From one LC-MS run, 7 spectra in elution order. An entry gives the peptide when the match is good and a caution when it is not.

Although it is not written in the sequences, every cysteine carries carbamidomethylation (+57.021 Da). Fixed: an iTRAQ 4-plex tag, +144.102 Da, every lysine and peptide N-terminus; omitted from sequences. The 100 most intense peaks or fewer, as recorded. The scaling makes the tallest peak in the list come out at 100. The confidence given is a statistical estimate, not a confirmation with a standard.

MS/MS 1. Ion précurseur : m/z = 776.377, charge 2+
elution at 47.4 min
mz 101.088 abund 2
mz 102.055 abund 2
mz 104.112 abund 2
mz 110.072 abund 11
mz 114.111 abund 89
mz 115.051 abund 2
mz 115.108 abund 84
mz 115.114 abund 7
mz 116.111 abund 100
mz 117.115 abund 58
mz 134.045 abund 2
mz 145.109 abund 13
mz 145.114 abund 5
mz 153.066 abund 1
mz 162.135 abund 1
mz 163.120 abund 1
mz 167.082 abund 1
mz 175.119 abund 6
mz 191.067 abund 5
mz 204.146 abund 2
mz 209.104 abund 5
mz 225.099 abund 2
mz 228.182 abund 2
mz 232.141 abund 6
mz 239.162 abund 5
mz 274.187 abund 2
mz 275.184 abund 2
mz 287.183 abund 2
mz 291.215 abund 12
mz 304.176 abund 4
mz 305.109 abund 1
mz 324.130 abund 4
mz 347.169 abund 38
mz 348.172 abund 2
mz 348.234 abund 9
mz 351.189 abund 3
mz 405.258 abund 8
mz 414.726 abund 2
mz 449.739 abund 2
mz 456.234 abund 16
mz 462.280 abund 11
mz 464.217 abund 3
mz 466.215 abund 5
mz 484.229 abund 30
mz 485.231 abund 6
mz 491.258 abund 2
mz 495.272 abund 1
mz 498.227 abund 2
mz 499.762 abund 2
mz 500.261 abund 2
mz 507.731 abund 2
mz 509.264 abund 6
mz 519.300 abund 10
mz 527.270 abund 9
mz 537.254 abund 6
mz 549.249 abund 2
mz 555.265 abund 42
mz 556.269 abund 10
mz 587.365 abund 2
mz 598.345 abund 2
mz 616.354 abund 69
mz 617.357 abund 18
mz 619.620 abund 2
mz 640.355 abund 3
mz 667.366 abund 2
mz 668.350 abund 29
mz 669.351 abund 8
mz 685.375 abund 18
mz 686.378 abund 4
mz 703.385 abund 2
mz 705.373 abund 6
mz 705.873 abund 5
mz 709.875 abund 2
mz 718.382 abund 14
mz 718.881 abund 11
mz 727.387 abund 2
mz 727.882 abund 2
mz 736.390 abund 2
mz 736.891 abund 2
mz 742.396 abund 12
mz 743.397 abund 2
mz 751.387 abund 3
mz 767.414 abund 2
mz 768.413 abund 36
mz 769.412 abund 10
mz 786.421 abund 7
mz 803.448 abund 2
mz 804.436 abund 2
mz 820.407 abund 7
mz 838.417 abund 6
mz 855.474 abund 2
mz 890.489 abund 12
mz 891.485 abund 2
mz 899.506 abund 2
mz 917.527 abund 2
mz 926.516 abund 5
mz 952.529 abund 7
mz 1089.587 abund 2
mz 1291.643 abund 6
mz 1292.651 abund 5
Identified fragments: 110.072 is Imm-H | 114.111 is reporter ion | 115.051 is internal GG | 115.108 is reporter ion | 115.114 is reporter ion | 116.111 is reporter ion | 117.115 is reporter ion | 145.109 is whole tag | 204.146 is a1+ | 209.104 is internal HA | 232.141 is b1+ | 274.187 is y1-NH3+ | 291.215 is y1+ | 324.130 is internal DHA | 347.169 is b2+ | 348.172 is b2+ isotope | 348.234 is y2+ | 405.258 is y3+ | 456.234 is a3+ | 462.280 is y4+ | 466.215 is b3-H2O+ | 484.229 is b3+ | 485.231 is b3+ isotope | 519.300 is y5+ | 527.270 is a4+ | 537.254 is b4-H2O+ | 555.265 is b4+ | 556.269 is b4+ isotope | 616.354 is y6+ | 617.357 is y6+ isotope | 640.355 is a5+ | 668.350 is b5+ | 669.351 is b5+ isotope | 685.375 is y7-H3PO4+ | 686.378 is y7-H3PO4+ isotope | 727.387 is prec-H3PO4++ | 751.387 is b6-H2O+ | 786.421 is y8-H3PO4+ | 838.417 is b7-H3PO4+ | 899.506 is y9-H3PO4+
Proposed sequence: SDHALTS[Phospho]PGGGGK
Probability correct: 90%
Alternatives: SDHALT[Phospho]SPGGGGK (10%)
Mods: phosphorylation on S7
Chemical formula: C56[13C]6H103N18[15N]2O24P
Cleavages seen: 11 of 12
From protein: Nuclear receptor corepressor 2 (Ncor2, Q9WU42)
Neutral mass: 1550.739 Da

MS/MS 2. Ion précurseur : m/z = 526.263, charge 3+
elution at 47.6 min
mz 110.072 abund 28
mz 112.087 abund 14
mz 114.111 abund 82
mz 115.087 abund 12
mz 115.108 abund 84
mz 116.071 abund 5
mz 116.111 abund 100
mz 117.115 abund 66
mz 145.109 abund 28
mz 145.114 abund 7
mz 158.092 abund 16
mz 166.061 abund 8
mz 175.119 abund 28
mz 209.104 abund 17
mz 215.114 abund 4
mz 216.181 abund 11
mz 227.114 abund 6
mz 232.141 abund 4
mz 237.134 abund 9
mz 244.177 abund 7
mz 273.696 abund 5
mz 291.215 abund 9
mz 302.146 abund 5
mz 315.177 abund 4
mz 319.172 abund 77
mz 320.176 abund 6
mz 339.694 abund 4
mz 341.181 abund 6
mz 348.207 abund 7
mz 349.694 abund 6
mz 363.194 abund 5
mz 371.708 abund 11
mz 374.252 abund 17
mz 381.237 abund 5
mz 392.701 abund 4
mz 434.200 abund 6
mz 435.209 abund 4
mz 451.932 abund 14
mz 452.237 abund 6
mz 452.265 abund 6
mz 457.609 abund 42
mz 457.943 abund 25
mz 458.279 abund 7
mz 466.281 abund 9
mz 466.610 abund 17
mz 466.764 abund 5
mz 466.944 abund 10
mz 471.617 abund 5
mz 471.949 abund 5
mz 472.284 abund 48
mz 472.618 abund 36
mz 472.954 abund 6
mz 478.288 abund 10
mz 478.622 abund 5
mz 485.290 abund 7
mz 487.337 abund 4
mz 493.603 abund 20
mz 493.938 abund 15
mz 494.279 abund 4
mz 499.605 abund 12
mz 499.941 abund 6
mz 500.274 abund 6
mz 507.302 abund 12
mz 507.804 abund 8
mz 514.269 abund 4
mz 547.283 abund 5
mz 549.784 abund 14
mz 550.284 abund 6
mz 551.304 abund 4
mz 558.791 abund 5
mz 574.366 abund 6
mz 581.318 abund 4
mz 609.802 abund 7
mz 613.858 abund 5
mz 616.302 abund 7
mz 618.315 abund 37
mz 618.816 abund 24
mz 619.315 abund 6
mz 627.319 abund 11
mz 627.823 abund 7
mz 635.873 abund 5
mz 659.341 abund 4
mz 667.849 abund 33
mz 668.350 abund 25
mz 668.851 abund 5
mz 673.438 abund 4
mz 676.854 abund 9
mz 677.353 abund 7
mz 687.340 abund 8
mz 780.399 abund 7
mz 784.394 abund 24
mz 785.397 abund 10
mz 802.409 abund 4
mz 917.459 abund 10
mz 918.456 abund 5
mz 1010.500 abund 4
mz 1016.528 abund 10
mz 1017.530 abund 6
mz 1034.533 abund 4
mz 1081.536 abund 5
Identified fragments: 110.072 is Imm-H | 112.087 is Imm-R-NH3 | 114.111 is reporter ion | 115.108 is reporter ion | 116.111 is reporter ion | 117.115 is reporter ion | 145.109 is whole tag | 158.092 is y1-NH3+ | 175.119 is y1+ | 215.114 is y2-NH3+ | 216.181 is a1+ | 232.141 is y2+ | 244.177 is b1+ | 302.146 is y3-NH3+ | 315.177 is internal ASR | 319.172 is y3+ | 320.176 is y3+ isotope | 339.694 is b5-NH3++ | 348.207 is b5++ | 381.237 is b2+ | 392.701 is y8-H3PO4++ | 434.200 is y4+ | 452.237 is internal HASR | 466.764 is b8-H3PO4++ | 493.603 is prec-H3PO4+++ | 493.938 is prec-H3PO4+++ isotope | 514.269 is y10-H3PO4++ | 547.283 is y5+ | 549.784 is y11-H3PO4++ | 550.284 is y11-H3PO4++ isotope | 616.302 is y6-H3PO4+ | 618.315 is y12-H3PO4++ | 618.816 is y12-H3PO4++ isotope | 619.315 is y12-H3PO4++ 2nd isotope | 687.340 is y7-H3PO4+ | 784.394 is y8-H3PO4+ | 785.397 is y8-H3PO4+ isotope
Proposed sequence: VHASRPAS[Phospho]LDSGR
Probability correct: 99%
Mods: phosphorylation on S8
Chemical formula: C59[13C]3H106N22[15N]O23P
Cleavages seen: 8 of 12
From protein: Girdin (Ccdc88a, Q5SNZ0)
Neutral mass: 1575.767 Da

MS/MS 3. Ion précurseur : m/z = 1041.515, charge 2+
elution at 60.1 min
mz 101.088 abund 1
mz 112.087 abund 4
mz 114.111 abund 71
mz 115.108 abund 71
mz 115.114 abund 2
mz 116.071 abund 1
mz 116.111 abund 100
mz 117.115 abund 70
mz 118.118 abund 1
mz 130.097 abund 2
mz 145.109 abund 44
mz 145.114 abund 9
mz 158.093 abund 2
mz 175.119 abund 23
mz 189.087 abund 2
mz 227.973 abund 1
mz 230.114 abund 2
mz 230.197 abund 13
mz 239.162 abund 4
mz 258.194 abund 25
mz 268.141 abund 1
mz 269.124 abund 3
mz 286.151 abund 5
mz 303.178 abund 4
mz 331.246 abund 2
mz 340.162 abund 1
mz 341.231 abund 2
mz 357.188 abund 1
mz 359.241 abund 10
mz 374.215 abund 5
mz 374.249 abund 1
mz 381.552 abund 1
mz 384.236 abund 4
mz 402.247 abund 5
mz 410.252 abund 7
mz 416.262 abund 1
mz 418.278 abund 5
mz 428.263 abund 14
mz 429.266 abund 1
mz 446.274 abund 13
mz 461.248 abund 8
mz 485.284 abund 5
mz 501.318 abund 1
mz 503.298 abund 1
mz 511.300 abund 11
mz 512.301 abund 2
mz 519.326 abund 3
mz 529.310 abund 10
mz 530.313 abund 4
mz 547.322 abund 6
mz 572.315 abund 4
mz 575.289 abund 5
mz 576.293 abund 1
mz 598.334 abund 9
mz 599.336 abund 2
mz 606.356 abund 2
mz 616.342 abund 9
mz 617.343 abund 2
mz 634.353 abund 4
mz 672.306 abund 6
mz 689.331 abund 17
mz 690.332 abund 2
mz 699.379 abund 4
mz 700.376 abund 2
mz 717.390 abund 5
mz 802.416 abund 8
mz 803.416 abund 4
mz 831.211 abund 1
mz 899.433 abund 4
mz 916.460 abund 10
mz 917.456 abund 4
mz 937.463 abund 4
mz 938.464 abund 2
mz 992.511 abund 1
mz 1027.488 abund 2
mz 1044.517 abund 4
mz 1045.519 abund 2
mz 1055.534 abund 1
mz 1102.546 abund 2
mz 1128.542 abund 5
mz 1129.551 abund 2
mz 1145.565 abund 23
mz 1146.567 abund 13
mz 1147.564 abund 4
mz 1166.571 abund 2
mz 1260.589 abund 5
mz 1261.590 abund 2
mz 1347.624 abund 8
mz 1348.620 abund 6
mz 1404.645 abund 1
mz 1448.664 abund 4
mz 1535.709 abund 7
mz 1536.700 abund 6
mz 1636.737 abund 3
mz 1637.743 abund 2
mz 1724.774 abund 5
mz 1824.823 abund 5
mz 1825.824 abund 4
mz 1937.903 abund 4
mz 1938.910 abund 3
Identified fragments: 112.087 is Imm-R-NH3 | 114.111 is reporter ion | 115.108 is reporter ion | 115.114 is reporter ion | 116.111 is reporter ion | 117.115 is reporter ion | 118.118 is reporter ion isotope | 145.109 is whole tag | 158.093 is y1-NH3+ | 175.119 is y1+ | 189.087 is internal TS | 230.114 is internal TQ | 230.197 is a1+ | 258.194 is b1+ | 286.151 is y2-NH3+ | 303.178 is y2+ | 331.246 is a2+ | 341.231 is b2-H2O+ | 357.188 is y3-NH3+ | 359.241 is b2+ | 374.215 is y3+ | 418.278 is a3+ | 428.263 is b3-H2O+ | 429.266 is b3-H2O+ isotope | 446.274 is b3+ | 461.248 is y4+ | 519.326 is a4+ | 529.310 is b4-H2O+ | 530.313 is b4-H2O+ isotope | 547.322 is b4+ | 575.289 is y5+ | 576.293 is y5+ isotope | 606.356 is a5+ | 616.342 is b5-H2O+ | 617.343 is b5-H2O+ isotope | 634.353 is b5+ | 672.306 is y6-NH3+ | 689.331 is y6+ | 690.332 is y6+ isotope | 717.390 is b6-H2O+ | 802.416 is y7+ | 803.416 is y7+ isotope | 899.433 is y8-NH3+ | 916.460 is y8+ | 917.456 is y8+ isotope | 937.463 is b8+ | 938.464 is b8+ isotope | 1027.488 is y9-NH3+ | 1044.517 is y9+ | 1045.519 is y9+ isotope | 1128.542 is y10-NH3+ | 1129.551 is y10-NH3+ isotope | 1145.565 is y10+ | 1146.567 is y10+ isotope | 1147.564 is y10+ 2nd isotope | 1166.571 is b10+ | 1260.589 is y11+ | 1261.590 is y11+ isotope | 1347.624 is y12+ | 1348.620 is y12+ isotope | 1448.664 is y13+ | 1535.709 is y14+ | 1536.700 is y14+ isotope | 1636.737 is y15+ | 1637.743 is y15+ isotope | 1824.823 is y17+ | 1825.824 is y17+ isotope
Proposed sequence: LTSTSTSDTQNINNSAQR
Probability correct: 99%
Mods: only the fixed ones
Chemical formula: C79[13C]3H140N27[15N]O35
Cleavages seen: 17 of 17
From protein: Fibroblast growth factor receptor substrate 2 (Frs2, Q8C180)
Neutral mass: 2081.015 Da

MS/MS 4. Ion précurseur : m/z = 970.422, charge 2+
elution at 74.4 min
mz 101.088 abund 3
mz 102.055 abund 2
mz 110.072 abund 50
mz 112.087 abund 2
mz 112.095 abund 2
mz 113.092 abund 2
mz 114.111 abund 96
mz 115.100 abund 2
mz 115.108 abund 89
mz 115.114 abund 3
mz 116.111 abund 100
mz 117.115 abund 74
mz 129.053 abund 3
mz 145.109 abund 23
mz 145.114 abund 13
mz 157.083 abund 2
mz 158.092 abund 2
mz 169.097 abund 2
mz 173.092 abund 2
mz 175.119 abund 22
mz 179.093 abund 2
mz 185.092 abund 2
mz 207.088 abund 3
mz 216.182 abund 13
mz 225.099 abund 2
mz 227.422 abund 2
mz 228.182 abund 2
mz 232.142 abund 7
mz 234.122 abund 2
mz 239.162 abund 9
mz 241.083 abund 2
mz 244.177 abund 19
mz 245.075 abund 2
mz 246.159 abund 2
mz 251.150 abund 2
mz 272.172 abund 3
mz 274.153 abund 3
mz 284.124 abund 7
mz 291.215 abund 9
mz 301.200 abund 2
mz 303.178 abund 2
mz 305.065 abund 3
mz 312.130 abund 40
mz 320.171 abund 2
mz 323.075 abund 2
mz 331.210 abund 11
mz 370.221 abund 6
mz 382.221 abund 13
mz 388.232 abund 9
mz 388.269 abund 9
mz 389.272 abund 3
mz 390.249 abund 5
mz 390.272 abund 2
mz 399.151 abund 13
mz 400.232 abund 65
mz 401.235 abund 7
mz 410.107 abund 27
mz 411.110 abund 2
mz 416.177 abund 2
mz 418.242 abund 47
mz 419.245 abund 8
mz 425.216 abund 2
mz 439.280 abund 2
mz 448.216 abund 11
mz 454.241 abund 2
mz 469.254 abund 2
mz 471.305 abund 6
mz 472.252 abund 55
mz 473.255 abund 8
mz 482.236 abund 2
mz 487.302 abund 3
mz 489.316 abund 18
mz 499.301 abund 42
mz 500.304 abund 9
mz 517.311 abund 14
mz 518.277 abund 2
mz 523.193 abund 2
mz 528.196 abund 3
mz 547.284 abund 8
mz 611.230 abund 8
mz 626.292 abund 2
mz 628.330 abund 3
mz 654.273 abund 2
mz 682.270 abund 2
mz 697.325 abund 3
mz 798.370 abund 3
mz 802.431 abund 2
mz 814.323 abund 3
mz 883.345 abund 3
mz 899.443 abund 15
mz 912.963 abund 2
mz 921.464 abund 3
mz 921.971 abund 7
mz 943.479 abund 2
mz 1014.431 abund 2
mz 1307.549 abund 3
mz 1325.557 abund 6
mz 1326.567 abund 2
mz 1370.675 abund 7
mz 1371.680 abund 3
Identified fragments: 102.055 is Imm-E | 110.072 is Imm-H | 114.111 is reporter ion | 115.108 is reporter ion | 115.114 is reporter ion | 116.111 is reporter ion | 117.115 is reporter ion | 145.109 is whole tag | 169.097 is internal PA | 173.092 is internal TA | 216.182 is a1+ | 244.177 is b1+ | 245.075 is internal DE | 251.150 is internal IH | 284.124 is internal PAD | 305.065 is internal HS[Phospho] | 312.130 is y3-H3PO4+ | 331.210 is b2+ | 390.249 is a3+ | 399.151 is internal PADD | 400.232 is b3-H2O+ | 401.235 is b3-H2O+ isotope | 410.107 is y3+ | 411.110 is y3+ isotope | 416.177 is internal ETAN | 418.242 is b3+ | 419.245 is b3+ isotope | 425.216 is y4-H3PO4+ | 489.316 is a4+ | 499.301 is b4-H2O+ | 500.304 is b4-H2O+ isotope | 517.311 is b4+ | 523.193 is y4+ | 528.196 is internal PADDE | 626.292 is y6-H3PO4+ | 697.325 is y7-H3PO4+ | 798.370 is y8-H3PO4+ | 1325.557 is y13-H3PO4+ | 1326.567 is y13-H3PO4+ isotope
Proposed sequence: VSSVPADDETANSIHS[Phospho]S
Probability correct: 60%
Alternatives: VSSVPADDETANSIHSS[Phospho] (40%)
From protein: Diphthine--ammonia ligase (Dph6, Q9CQ28)
Neutral mass: 1938.829 Da

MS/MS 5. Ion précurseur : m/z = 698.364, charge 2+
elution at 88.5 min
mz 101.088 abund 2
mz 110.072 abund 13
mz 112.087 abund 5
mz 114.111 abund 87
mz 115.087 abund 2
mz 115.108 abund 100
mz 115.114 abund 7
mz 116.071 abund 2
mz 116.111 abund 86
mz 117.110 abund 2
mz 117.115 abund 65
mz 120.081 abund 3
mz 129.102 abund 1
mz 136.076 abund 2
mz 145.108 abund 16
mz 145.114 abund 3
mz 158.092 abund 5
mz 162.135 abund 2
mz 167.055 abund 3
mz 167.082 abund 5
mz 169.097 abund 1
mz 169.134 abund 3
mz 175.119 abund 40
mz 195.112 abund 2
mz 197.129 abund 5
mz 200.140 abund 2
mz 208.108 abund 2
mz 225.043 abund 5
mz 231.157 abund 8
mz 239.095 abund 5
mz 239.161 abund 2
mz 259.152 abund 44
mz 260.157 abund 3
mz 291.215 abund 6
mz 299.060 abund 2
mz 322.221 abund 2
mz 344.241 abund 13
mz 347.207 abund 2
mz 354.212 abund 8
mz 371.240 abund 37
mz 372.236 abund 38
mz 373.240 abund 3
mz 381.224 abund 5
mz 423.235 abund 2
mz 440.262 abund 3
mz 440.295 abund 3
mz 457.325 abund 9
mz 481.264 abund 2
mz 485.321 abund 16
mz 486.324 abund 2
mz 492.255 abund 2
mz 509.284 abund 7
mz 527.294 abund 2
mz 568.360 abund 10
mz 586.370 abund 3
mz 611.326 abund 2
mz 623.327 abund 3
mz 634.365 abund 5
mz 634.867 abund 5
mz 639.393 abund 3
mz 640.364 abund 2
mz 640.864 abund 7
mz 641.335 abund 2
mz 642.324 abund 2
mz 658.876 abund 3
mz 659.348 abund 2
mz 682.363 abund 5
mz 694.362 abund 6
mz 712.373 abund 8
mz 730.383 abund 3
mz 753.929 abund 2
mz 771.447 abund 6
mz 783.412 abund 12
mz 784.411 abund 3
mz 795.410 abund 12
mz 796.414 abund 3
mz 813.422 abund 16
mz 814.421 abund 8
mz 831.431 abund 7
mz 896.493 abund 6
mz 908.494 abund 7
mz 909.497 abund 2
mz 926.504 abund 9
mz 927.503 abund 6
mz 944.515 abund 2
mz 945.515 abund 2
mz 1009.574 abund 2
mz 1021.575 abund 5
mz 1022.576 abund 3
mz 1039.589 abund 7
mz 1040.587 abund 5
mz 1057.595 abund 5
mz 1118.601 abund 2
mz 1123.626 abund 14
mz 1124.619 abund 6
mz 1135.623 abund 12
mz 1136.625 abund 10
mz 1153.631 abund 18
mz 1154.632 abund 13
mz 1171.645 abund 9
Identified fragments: 112.087 is Imm-R-NH3 | 114.111 is reporter ion | 115.108 is reporter ion | 115.114 is reporter ion | 116.111 is reporter ion | 117.110 is reporter ion | 117.115 is reporter ion | 145.108 is whole tag | 158.092 is y1-NH3+ | 169.134 is internal PV-CO | 175.119 is y1+ | 197.129 is internal PV | 231.157 is a1+ | 259.152 is b1+ | 260.157 is b1+ isotope | 344.241 is a2+ | 354.212 is y3-NH3+ | 371.240 is y3+ | 372.236 is b2+ | 373.240 is b2+ isotope | 440.262 is y4-H3PO4+ | 457.325 is a3+ | 485.321 is b3+ | 486.324 is b3+ isotope | 527.294 is y5-H3PO4+ | 568.360 is b4-H2O+ | 586.370 is b4+ | 639.393 is b5-H2O+ | 641.335 is y6-H3PO4+ | 712.373 is y7-H3PO4+ | 771.447 is b6+ | 813.422 is y8-H3PO4+ | 814.421 is y8-H3PO4+ isotope | 926.504 is y9-H3PO4+ | 927.503 is y9-H3PO4+ isotope | 1039.589 is y10-H3PO4+ | 1040.587 is y10-H3PO4+ isotope | 1123.626 is b10-H3PO4+
Proposed sequence: NLLTANSS[Phospho]PVR
Probability correct: 95%
Mods: phosphorylation on S8
Chemical formula: C53[13C]3H99N17[15N]O21P
Cleavages seen: 7 of 10
From protein: U3 small nucleolar RNA-associated protein 14 homolog B (Utp14b, Q6EJB6)
Neutral mass: 1394.713 Da

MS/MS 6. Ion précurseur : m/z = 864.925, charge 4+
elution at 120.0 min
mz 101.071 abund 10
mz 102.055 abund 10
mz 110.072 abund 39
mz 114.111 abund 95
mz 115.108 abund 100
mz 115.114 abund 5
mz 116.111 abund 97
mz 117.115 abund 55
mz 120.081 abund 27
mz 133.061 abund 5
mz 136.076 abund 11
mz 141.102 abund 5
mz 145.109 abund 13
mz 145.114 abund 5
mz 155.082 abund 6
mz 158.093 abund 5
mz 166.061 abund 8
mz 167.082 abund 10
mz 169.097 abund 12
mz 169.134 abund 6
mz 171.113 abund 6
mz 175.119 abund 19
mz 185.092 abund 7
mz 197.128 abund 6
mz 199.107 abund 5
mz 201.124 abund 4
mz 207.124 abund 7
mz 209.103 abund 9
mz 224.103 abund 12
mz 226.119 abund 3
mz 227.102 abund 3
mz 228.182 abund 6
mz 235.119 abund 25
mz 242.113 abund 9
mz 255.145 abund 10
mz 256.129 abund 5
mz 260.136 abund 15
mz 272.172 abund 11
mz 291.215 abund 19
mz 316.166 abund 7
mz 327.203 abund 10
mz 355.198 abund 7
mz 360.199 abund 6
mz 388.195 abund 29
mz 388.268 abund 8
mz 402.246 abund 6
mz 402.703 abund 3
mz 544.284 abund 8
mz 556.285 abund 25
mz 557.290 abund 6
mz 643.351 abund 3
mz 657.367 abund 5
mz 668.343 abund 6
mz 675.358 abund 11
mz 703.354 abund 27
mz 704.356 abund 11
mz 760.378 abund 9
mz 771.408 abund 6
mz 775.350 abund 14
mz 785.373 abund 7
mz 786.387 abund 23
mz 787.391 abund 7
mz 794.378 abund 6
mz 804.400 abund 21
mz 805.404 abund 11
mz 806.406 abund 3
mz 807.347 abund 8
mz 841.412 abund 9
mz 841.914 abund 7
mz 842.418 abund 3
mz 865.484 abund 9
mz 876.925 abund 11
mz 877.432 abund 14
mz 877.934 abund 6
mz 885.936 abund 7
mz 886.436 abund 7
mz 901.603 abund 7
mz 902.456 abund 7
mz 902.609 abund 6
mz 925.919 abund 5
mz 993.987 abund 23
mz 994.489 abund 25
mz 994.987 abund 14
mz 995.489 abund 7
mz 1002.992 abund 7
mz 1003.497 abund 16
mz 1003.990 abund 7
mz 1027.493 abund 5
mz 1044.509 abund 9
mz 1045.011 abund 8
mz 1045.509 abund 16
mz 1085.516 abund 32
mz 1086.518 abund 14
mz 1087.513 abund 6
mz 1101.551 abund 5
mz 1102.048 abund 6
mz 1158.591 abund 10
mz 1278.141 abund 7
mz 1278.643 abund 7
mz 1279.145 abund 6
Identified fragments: 101.071 is Imm-Q | 110.072 is Imm-H | 114.111 is reporter ion | 115.108 is reporter ion | 115.114 is reporter ion | 116.111 is reporter ion | 117.115 is reporter ion | 120.081 is Imm-F | 141.102 is internal PA-CO | 145.109 is whole tag | 155.082 is internal PG | 158.093 is y1-NH3+ | 167.082 is internal PS-H2O | 169.097 is internal PA | 171.113 is internal GI | 175.119 is y1+ | 185.092 is internal PS | 199.107 is internal TP | 207.124 is internal PH-CO | 209.103 is internal HA | 224.103 is internal PSG-H2O | 226.119 is internal QP | 235.119 is internal PH | 242.113 is internal PSG | 255.145 is y2-NH3+ | 260.136 is b1+ | 272.172 is y2+ | 316.166 is internal PAF | 355.198 is internal PSGI | 360.199 is a2+ | 388.195 is b2+ | 544.284 is y5+ | 556.285 is b4+ | 557.290 is b4+ isotope | 643.351 is y6+ | 675.358 is a5+ | 703.354 is b5+ | 704.356 is b5+ isotope | 771.408 is y7+ | 786.387 is b6-H2O+ | 787.391 is b6-H2O+ isotope | 804.400 is b6+ | 805.404 is b6+ isotope | 806.406 is b6+ 2nd isotope | 841.412 is y16-H3PO4++ | 841.914 is y16-H3PO4++ isotope | 842.418 is y16-H3PO4++ 2nd isotope | 876.925 is y17-H3PO4++ | 877.432 is y17-H3PO4++ isotope | 877.934 is y17-H3PO4++ 2nd isotope | 925.919 is y17++ | 993.987 is y19-H3PO4++ | 994.489 is y19-H3PO4++ isotope | 994.987 is y19-H3PO4++ 2nd isotope | 995.489 is y19-H3PO4++ 3rd isotope | 1027.493 is b9-H2O+ | 1044.509 is y20-H3PO4++ | 1045.011 is y20-H3PO4++ isotope | 1045.509 is b9+ | 1085.516 is y10+ | 1086.518 is y10+ isotope | 1087.513 is y10+ 2nd isotope | 1158.591 is b10+ | 1278.141 is y25-H3PO4++ | 1278.643 is y25-H3PO4++ isotope | 1279.145 is y25-H3PO4++ 2nd isotope
Proposed sequence: DQPAFTPSGILTPHALGSRNS[Phospho]PGCQVASNPR
Probability correct: 80%
Alternatives: DQPAFTPSGILTPHALGS[Phospho]RNSPGCQVASNPR (20%)
From protein: 5'-3' exoribonuclease 2 (Xrn2, Q9DBR1)
Neutral mass: 3455.671 Da

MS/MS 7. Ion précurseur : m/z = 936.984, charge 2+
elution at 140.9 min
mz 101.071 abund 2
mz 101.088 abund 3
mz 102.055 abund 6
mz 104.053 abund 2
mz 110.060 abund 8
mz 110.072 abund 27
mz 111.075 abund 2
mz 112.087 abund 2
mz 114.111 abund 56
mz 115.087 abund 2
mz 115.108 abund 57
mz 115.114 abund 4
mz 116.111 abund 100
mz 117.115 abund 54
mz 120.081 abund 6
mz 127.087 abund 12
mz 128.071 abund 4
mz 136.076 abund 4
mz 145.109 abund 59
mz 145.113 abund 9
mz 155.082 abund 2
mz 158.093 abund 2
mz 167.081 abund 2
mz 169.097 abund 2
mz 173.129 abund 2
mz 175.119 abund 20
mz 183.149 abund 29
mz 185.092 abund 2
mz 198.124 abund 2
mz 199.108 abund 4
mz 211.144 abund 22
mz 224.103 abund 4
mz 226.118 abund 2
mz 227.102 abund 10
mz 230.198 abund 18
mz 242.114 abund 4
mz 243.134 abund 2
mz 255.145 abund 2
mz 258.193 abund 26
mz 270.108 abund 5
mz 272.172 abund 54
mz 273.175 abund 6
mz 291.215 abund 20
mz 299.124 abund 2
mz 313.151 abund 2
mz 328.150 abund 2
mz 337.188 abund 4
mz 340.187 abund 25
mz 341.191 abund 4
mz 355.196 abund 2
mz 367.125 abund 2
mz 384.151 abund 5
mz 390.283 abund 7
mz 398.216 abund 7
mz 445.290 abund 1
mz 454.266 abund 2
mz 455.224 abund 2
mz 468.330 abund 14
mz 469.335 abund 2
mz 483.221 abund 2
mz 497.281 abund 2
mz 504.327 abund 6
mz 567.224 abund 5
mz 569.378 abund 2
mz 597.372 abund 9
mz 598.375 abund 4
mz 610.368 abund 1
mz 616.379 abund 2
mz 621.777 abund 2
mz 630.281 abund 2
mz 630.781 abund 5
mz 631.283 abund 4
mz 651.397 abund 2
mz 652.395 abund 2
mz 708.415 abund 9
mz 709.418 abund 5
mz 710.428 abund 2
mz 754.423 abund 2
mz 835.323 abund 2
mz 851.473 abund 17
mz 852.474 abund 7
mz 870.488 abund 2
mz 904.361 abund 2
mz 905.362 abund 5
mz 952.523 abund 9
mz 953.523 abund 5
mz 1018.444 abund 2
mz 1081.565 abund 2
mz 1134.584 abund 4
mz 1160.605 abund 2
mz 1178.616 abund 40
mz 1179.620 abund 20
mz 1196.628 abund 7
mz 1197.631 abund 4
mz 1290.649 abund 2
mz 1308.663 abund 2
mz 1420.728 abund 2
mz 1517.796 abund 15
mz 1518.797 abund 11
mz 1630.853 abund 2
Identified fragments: 102.055 is Imm-E | 112.087 is Imm-R-NH3 | 114.111 is reporter ion | 115.108 is reporter ion | 115.114 is reporter ion | 116.111 is reporter ion | 117.115 is reporter ion | 145.109 is whole tag | 158.093 is y1-NH3+ | 175.119 is y1+ | 224.103 is internal PGS-H2O | 230.198 is a1+ | 242.114 is internal PGS | 255.145 is y2-NH3+ | 258.193 is b1+ | 272.172 is y2+ | 273.175 is y2+ isotope | 328.150 is internal PET | 340.187 is internal PLE | 341.191 is internal PLE isotope | 355.196 is internal PGSL | 398.216 is y4-H3PO4+ | 454.266 is internal PGSLV | 468.330 is b3+ | 469.335 is b3+ isotope | 497.281 is y5-H3PO4+ | 569.378 is a4+ | 597.372 is b4+ | 598.375 is b4+ isotope | 610.368 is y6-H3PO4+ | 630.281 is y12-NH3++ | 754.423 is y8-H3PO4+ | 851.473 is y9-H3PO4+ | 852.474 is y9-H3PO4+ isotope | 952.523 is y10-H3PO4+ | 953.523 is y10-H3PO4+ isotope | 1081.565 is y11-H3PO4+ | 1178.616 is y12-H3PO4+ | 1179.620 is y12-H3PO4+ isotope | 1517.796 is y15-H3PO4+ | 1518.797 is y15-H3PO4+ isotope
Proposed sequence: LPLEPETPGSLVGS[Phospho]PR
Probability correct: 99%
Mods: phosphorylation on S14
Chemical formula: C77[13C]3H134N20[15N]O28P
Cleavages seen: 5 of 15
Neutral mass: 1871.953 Da

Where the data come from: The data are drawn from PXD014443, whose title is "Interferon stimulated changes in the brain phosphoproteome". In terms of species, the sample is from Mus musculus. Sample details: material: primary astrocytes; extract: singly phosphorylated peptides; fraction: 2. The digest was prepared with trypsin. Instrument for these spectra: Q Exactive.